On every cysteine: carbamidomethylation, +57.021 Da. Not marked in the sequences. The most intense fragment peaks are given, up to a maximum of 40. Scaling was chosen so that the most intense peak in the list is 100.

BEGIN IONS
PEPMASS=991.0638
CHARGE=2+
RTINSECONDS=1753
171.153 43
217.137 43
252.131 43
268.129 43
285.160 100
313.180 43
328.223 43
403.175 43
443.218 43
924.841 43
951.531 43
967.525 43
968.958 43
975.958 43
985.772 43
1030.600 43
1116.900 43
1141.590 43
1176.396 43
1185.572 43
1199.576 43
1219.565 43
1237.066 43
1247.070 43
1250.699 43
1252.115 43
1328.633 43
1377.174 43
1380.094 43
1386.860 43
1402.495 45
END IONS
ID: VVNAPDLELVSIKEDLVK
Assignment confidence: 60%
Assigned peaks: 951.531 -> b9 | 1030.600 -> y9 | 1250.699 -> b12

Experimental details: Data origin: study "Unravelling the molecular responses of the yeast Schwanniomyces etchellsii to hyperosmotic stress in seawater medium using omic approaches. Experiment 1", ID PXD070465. Recorded for this sample: organism: Schwanniomyces etchellsii; strain: CECT 11406; material: yeast cells. For digestion, trypsin was used. The experiment used TripleTOF 6600+ as its mass spectrometer.